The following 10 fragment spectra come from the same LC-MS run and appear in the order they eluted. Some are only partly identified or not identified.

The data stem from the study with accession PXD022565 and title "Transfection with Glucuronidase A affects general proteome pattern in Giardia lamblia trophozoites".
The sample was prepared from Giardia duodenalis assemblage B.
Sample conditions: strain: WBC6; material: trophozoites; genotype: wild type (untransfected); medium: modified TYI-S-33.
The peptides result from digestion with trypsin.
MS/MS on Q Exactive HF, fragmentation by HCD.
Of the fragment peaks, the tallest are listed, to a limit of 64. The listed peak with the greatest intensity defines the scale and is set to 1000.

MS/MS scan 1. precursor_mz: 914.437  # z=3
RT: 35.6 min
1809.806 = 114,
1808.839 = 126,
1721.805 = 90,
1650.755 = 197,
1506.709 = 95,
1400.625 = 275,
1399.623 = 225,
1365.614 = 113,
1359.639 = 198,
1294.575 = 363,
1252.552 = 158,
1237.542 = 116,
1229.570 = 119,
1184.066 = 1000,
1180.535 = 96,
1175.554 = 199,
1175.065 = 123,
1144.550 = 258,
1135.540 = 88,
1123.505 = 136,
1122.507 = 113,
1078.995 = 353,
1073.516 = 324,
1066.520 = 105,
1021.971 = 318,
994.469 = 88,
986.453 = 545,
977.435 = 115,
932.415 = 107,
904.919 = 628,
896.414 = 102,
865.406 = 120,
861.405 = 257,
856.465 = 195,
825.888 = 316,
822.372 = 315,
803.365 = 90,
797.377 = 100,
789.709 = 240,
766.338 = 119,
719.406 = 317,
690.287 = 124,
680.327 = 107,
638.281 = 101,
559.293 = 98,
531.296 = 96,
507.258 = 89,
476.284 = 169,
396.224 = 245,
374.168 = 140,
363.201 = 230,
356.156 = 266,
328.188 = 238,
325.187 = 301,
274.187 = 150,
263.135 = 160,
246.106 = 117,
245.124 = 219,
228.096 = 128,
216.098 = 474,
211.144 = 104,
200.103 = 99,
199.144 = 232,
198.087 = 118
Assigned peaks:
363.201 → y3 +STR
476.284 → y4 +L
719.406 → y7 +GSV
856.465 → y8 +H
1073.516 → y10 +GC(cam)
1144.550 → y11 +A
1359.639 → y13 +SQ
680.327 → y13++
1506.709 → y14 +F
797.377 → y15++ +S
1650.755 → y16 +G
825.888 → y16++
1721.805 → y17 +A
861.405 → y17++
1808.839 → y18 +S
904.919 → y18++
986.453 → y19++ +Y
1021.971 → y20++ +A
1078.995 → y21++ +N
1135.540 → y22++ +L
1184.066 → y23++ +P
246.106 → b3 +SAS
374.168 → b4 +Q
896.414 → y18-NH3++
1175.065 → y23-H2O++
1175.554 → y23-NH3++
228.096 → b3-H2O
356.156 → b4-H2O
1180.535 → b24-H2O++
198.087 → int SQ-H2O
200.103 → int QA
211.144 → int PL
216.098 → int SQ
325.187 → int PLN
396.224 → int PLNA
Ranked matches:
1. SASQPLNAYSAGSFSQAGC(cam)HGSVLSTR as its M+1 isotope | 0.90
Formula: C114H178N36O41S | Theoretical neutral mass: 2739.2671 Da | Backbone bonds with an ion: 18 of 26 | Neutral mass: 2740.289 Da (M+1 peak) | Stretches of unproven order: S1-S3, S15-Q16, G18-C19, G21-V23, S25-R27

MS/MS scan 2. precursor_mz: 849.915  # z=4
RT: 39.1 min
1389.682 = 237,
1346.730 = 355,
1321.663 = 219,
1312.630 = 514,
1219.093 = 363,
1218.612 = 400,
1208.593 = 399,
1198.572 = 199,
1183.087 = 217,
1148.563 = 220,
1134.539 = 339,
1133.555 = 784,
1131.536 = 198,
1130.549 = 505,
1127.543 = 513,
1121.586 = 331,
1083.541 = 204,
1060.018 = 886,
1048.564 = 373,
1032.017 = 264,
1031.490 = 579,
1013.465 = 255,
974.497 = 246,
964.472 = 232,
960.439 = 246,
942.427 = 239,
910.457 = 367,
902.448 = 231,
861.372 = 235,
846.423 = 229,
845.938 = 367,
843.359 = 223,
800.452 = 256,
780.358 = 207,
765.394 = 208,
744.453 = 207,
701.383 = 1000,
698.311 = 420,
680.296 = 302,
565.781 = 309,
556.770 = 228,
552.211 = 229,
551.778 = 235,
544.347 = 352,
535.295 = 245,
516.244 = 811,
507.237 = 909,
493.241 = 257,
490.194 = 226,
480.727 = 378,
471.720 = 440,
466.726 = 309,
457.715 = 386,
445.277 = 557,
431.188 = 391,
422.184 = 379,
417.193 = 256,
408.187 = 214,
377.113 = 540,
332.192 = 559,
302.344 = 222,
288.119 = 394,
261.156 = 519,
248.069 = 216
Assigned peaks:
261.156 → y2 +NK
332.192 → y3 +A
445.277 → y4 +L
544.347 → y5 +V
744.453 → y7 +SI
1121.586 → y10 +FDD
1346.730 → y12 +PK
845.938 → y15++ +TEN
910.457 → y16++ +E
1060.018 → y19++ +GNQ
1133.555 → y20++ +F
1183.087 → y21++ +V
1218.612 → y22++ +A
698.311 → b6
861.372 → b7 +Y
431.188 → b7++
960.439 → b8 +V
480.727 → b8++
1031.490 → b9 +A
516.244 → b9++
1130.549 → b10 +V
565.781 → b10++
680.296 → b6-H2O
843.359 → b7-H2O
422.184 → b7-H2O++
942.427 → b8-H2O
471.720 → b8-H2O++
1013.465 → b9-H2O
507.237 → b9-H2O++
556.770 → b10-H2O++
780.358 → b14-NH3++
Ranked matches:
1. ETDKSHYVAVFGNQETENPKFDDSIVLANK as its M+1 isotope | 0.99
Formula: C149H227N39O52 | Theoretical neutral mass: 3394.6317 Da | Backbone bonds with an ion: 15 of 29 | Neutral mass: 3395.631 Da (M+1 peak) | Stretches of unproven order: E1-H6, G12-Q14, T16-N18, P19-K20, F21-D23, S24-I25, N29-K30

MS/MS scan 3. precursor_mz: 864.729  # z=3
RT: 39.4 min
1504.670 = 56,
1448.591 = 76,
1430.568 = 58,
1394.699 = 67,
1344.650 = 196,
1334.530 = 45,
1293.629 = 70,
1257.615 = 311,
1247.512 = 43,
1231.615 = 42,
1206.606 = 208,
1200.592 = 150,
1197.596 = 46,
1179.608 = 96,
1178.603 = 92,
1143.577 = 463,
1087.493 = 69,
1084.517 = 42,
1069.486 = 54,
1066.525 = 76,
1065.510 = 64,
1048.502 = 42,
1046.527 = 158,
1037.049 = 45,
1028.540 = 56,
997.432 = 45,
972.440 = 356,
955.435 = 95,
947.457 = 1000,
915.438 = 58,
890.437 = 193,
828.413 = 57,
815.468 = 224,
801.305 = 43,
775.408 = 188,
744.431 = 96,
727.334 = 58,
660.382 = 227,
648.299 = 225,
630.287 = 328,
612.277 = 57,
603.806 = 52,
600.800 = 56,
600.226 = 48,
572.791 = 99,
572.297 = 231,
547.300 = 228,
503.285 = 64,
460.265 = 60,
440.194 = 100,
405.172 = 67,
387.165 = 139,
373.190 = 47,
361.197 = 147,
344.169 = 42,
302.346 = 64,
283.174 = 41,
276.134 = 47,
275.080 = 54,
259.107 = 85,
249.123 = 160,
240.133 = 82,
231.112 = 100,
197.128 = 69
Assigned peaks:
361.197 → y2 +WR
460.265 → y3 +V
547.300 → y4 +S
660.382 → y5 +I
775.408 → y6 +D
890.437 → y7 +D
947.457 → y8 +G
1046.527 → y9 +V
1143.577 → y10 +P
572.297 → y10++
1200.592 → y11 +G
600.800 → y11++
1257.615 → y12 +G
1344.650 → y13 +S
1504.670 → y14 +C(cam)
972.440 → y18++
405.172 → b3 +EFQ
648.299 → b5 +KD
1087.493 → b9
1247.512 → b10 +C(cam)
1334.530 → b11 +S
1448.591 → b13 +GG
344.169 → y2-NH3
259.107 → b2-H2O
387.165 → b3-H2O
630.287 → b5-H2O
727.334 → b6-H2O
955.435 → b8-H2O
1069.486 → b9-H2O
1430.568 → b13-H2O
249.123 → a2
197.128 → int PV
275.080 → int NC(cam)
276.134 → int FQ
440.194 → int PPMN
600.226 → int PPMNC(cam)
Ranked matches:
1. EFQKDPPMNC(cam)SGGPVGDDISVWR as its M+1 isotope | 0.99
Formula: C111H167N31O37S2 | Theoretical neutral mass: 2590.1581 Da | Backbone bonds with an ion: 15 of 22 | Neutral mass: 2591.165 Da (M+1 peak) | Stretches of unproven order: E1-Q3, K4-D5, P6-N9, W22-R23

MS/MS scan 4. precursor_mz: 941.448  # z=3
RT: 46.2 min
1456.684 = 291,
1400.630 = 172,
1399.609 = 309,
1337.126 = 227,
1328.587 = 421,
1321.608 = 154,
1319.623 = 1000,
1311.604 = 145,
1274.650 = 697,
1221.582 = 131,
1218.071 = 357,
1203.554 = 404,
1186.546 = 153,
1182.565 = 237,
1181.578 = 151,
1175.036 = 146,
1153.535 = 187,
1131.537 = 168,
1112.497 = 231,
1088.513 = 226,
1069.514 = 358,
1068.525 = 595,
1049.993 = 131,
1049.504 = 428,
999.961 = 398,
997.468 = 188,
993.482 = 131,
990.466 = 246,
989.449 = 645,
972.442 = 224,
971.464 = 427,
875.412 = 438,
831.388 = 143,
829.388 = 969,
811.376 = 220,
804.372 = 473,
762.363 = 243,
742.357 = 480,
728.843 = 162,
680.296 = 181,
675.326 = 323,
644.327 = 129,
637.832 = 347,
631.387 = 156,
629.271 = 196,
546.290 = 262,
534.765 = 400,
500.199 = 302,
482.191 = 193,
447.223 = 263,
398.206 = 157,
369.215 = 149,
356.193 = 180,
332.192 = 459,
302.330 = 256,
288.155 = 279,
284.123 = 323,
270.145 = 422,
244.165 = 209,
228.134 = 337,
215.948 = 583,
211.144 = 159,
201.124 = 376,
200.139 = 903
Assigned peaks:
1319.623 → y11
1456.684 → y12 +H
728.843 → y12++
971.464 → y17++
999.961 → y18++ +G
1049.504 → y19++ +V
1218.071 → y22++ +SSY
201.124 → b2 +SI
288.155 → b3 +S
270.145 → b3-H2O
369.215 → b4-H2O
Ranked matches:
1. SISVSSYVGGEDAIHPVTSLC(cam)MMQPR as its M+1 isotope | 0.90
Formula: C119H193N33O40S3 | Theoretical neutral mass: 2820.3245 Da | Backbone bonds with an ion: 8 of 25 | Neutral mass: 2821.322 Da (M+1 peak) | Stretches of unproven order: S1-I2, S5-Y7, G10-I14, P16-R26

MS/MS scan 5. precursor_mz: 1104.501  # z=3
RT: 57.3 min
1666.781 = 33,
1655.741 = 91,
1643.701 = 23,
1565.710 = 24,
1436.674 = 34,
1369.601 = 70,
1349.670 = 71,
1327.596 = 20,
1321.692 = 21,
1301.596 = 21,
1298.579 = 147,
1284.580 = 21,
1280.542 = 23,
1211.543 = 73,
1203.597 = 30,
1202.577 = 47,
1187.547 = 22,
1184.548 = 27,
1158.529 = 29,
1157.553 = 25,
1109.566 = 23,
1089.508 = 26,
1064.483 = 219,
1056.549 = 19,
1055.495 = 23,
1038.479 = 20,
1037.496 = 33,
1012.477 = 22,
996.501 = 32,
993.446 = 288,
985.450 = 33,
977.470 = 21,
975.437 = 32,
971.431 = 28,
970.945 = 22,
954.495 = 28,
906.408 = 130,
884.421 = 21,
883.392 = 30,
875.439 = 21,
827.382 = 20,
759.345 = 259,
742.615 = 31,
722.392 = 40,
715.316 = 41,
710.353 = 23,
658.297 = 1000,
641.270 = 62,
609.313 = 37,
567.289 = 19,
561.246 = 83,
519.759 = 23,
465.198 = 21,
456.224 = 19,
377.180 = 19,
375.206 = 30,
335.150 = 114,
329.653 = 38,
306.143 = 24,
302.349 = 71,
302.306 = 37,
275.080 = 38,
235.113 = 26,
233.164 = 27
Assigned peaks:
335.150 → y2 +C(cam)R
561.246 → y4 +PE
658.297 → y5 +P
329.653 → y5++
759.345 → y6 +T
906.408 → y7 +F
993.446 → y8 +S
1064.483 → y9 +A
1211.543 → y10 +F
1298.579 → y11 +S
1369.601 → y12 +A
1643.701 → y14 +NC(cam)
375.206 → b3 +LFN
609.313 → b5 +PH
722.392 → b6 +I
954.495 → b8 +MT
1349.670 → b11 +TFF
1666.781 → b14 +STE
970.945 → b16++ +NC(cam)
641.270 → y5-NH3
975.437 → y8-H2O
519.759 → b9-NH3++
710.353 → b12-NH3++
233.164 → a2
275.080 → int NC(cam)
306.143 → int ASF
377.180 → int ASFA
465.198 → int FSTE
Ranked matches:
1. LFNPHIMTTFFSTENC(cam)ASFASFTPPEC(cam)R as its M+2 isotope | 0.98
Formula: C148H213N37O44S3 | Theoretical neutral mass: 3308.4729 Da | Backbone bonds with an ion: 16 of 27 | Neutral mass: 3310.481 Da (M+2 peak) | Stretches of unproven order: L1-N3, P4-H5, M7-T8, T9-F11, S12-E14, N15-C16, P25-E26, C27-R28

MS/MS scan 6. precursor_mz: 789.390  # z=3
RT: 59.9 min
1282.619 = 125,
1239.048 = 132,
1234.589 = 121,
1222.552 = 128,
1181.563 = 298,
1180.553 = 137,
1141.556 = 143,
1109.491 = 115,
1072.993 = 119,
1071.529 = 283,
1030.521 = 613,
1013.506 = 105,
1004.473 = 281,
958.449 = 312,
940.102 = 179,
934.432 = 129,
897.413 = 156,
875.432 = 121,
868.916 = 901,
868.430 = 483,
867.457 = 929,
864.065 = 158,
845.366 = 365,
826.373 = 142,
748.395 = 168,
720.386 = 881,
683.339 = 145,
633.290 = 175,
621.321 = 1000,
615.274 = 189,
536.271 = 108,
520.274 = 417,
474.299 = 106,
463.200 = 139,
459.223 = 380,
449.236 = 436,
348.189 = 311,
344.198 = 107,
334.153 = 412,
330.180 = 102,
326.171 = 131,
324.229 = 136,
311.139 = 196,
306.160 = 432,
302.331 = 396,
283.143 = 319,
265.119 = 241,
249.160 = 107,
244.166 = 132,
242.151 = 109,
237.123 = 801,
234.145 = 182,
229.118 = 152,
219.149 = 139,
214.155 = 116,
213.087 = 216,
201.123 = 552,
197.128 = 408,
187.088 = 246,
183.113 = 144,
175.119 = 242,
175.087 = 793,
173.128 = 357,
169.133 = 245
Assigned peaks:
234.145 → y2 +SK
348.189 → y3 +N
449.236 → y4 +T
520.274 → y5 +A
621.321 → y6 +T
720.386 → y7 +V
867.457 → y8 +F
1030.521 → y9 +Y
265.119 → b2 +TY
330.180 → y3-H2O
237.123 → a2
326.171 → int PDL
344.198 → int PVF
459.223 → int PVFD
633.290 → int PVFDSS
Ranked matches:
1. TYPVFDSSPDLLYFVTATNSK as its M+1 isotope | 0.99
Formula: C110H161N23O35 | Theoretical neutral mass: 2364.1525 Da | Backbone bonds with an ion: 9 of 20 | Neutral mass: 2365.148 Da (M+1 peak) | Stretches of unproven order: T1-Y2, P3-L12, S20-K21

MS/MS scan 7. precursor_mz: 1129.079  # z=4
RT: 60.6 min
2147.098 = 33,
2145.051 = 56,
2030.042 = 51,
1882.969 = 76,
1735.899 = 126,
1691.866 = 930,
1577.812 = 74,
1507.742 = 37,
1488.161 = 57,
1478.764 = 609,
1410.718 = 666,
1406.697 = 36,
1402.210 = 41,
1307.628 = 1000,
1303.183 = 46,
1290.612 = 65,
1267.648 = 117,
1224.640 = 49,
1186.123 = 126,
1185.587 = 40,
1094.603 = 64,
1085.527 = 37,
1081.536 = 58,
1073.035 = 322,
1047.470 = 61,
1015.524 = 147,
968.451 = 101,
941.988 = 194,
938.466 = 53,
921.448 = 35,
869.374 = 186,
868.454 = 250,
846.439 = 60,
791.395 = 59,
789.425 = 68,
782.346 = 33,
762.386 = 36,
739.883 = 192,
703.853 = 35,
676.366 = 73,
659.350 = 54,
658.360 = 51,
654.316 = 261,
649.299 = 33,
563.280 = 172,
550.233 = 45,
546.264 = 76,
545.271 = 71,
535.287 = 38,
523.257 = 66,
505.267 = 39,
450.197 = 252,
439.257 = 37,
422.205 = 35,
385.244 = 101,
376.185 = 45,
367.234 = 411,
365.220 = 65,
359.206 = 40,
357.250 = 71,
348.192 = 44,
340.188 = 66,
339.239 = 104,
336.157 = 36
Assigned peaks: -
Ranked matches: unidentified
Neutral mass: 4512.287 Da

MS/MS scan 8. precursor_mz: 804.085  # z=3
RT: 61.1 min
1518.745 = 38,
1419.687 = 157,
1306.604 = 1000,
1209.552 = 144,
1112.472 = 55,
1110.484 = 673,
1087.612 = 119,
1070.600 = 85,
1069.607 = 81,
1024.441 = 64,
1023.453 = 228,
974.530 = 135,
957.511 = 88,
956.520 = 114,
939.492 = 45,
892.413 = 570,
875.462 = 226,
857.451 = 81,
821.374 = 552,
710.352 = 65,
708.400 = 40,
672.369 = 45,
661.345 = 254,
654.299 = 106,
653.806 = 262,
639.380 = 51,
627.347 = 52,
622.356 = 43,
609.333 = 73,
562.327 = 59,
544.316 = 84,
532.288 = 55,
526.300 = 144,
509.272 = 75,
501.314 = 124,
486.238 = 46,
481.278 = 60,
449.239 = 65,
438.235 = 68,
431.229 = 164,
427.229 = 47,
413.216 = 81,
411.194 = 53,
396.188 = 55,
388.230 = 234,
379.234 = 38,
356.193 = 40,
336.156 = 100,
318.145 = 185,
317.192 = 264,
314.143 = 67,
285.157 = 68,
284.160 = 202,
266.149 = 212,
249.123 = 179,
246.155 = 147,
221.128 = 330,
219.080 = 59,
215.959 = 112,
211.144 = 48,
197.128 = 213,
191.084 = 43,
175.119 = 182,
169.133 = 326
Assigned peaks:
175.119 → y1 +R
246.155 → y2 +A
317.192 → y3 +A
388.230 → y4 +A
501.314 → y5 +L
661.345 → y6 +C(cam)
821.374 → y7 +C(cam)
411.194 → y7++
892.413 → y8 +A
1023.453 → y9 +M
1110.484 → y10 +S
1209.552 → y11 +V
249.123 → b2 +TF
336.156 → b3 +S
449.239 → b4 +I
562.327 → b5 +L
875.462 → b9
974.530 → b10 +V
1087.612 → b11 +L
318.145 → b3-H2O
431.229 → b4-H2O
544.316 → b5-H2O
672.369 → b7-H2O
857.451 → b9-H2O
956.520 → b10-H2O
957.511 → b10-NH3
1069.607 → b11-H2O
221.128 → a2
191.084 → int SM-CO
219.080 → int SM
285.157 → int NAV
314.143 → int GANA
356.193 → int LGAN
Ranked matches:
1. TFSILGANAVLP(ox)VSMAC(cam)C(cam)LAAAR as its M+1 isotope | 0.90
Formula: C103H173N29O31S3 | Theoretical neutral mass: 2408.2014 Da | Backbone bonds with an ion: 18 of 22 | Neutral mass: 2409.233 Da (M+1 peak) | Stretches of unproven order: T1-F2, G6-A9

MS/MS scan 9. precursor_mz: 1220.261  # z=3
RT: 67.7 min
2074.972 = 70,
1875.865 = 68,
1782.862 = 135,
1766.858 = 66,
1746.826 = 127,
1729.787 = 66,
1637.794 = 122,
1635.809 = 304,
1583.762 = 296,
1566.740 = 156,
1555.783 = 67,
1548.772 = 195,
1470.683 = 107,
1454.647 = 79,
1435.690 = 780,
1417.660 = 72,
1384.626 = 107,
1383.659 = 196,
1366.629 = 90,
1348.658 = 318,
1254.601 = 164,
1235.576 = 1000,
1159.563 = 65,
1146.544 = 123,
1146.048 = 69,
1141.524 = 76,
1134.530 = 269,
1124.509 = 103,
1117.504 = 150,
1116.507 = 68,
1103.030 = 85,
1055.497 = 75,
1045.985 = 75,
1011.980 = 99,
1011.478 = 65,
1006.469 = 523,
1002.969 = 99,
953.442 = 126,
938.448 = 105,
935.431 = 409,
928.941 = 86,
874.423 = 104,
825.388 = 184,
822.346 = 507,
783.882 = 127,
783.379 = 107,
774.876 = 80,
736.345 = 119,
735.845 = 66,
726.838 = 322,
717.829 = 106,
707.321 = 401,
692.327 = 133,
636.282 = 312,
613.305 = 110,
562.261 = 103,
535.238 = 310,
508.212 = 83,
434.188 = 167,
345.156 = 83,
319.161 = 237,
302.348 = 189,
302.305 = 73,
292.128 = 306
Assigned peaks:
319.161 → y3 +GDK
434.188 → y4 +D
535.238 → y5 +T
636.282 → y6 +T
707.321 → y7 +A
822.346 → y8 +D
935.431 → y9 +L
1006.469 → y10 +A
1134.530 → y11 +Q
1235.576 → y12 +T
1348.658 → y13 +I
1435.690 → y14 +S
1548.772 → y15 +L
1635.809 → y16 +S
1782.862 → y17 +F
613.305 → b5
825.388 → b7 +PD
953.442 → b9 +GA
1141.524 → b11 +ST
1254.601 → b12 +I
1383.659 → b13 +E
692.327 → b13++
1470.683 → b14 +S
735.845 → b14++
1583.762 → b15 +I
1746.826 → b16 +Y
1011.478 → b18++ +QF
345.156 → y7-H2O++
1116.507 → y11-H2O
1117.504 → y11-NH3
562.261 → b11-H2O++
1366.629 → b13-NH3
726.838 → b14-H2O++
1566.740 → b15-NH3
783.379 → b15-H2O++
1729.787 → b16-NH3
928.941 → b17-H2O++
1002.969 → b18-NH3++
1045.985 → b19-H2O++
1103.030 → b20-NH3++
1146.048 → b21-H2O++
1146.544 → b21-NH3++
292.128 → int YQ
736.345 → b14++ iso1
783.882 → b15-H2O++ iso1
1011.980 → b18++ iso1
Ranked matches:
1. QAEQRPDGASTIESIYQFSLSITQALDATTDGDK as its M+2 isotope | 0.80
2. QAEQRPDGASTIESIYQ(deam)FSLSITQALDATTDGDK as its M+1 isotope | 0.15
Neutral mass: 3657.761 Da (M+2 peak)

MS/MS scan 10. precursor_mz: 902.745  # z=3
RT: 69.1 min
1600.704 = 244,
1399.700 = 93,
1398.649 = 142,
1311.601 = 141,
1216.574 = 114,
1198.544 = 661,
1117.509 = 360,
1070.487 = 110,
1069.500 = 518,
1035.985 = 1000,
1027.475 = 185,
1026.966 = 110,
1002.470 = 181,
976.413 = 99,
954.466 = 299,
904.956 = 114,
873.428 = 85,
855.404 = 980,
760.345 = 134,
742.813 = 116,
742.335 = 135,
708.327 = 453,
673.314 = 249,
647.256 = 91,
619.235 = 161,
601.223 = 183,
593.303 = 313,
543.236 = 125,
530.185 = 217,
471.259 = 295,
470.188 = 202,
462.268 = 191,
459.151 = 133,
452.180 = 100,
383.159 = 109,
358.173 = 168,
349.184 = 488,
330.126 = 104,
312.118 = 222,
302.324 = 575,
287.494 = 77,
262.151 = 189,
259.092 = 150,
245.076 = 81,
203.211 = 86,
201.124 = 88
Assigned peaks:
262.151 → y2 +SR
349.184 → y3 +S
462.268 → y4 +L
593.303 → y5 +M
708.327 → y6 +D
855.404 → y7 +F
954.466 → y8 +V
1069.500 → y9 +D
1198.544 → y10 +E
1311.601 → y11 +I
1398.649 → y12 +S
1600.704 → y14 +SD
1035.985 → y18++
259.092 → b2 +EE
330.126 → b3 +A
1026.966 → y18-H2O++
1027.475 → y18-NH3++
312.118 → b3-H2O
383.159 → b4-H2O
470.188 → b5-H2O
201.124 → int IS
245.076 → int ED
358.173 → int PPY
471.259 → int PPYI
673.314 → int PPYISD
Ranked matches:
1. EEAASM(ox)PPYISDSIEDVFDMLSSR as its M+1 isotope | 0.90
Formula: C115H177N27O44S2 | Theoretical neutral mass: 2704.1884 Da | Backbone bonds with an ion: 15 of 23 | Neutral mass: 2705.213 Da (M+1 peak) | Stretches of unproven order: A4-M6, P7-I10, S11-D12, S23-R24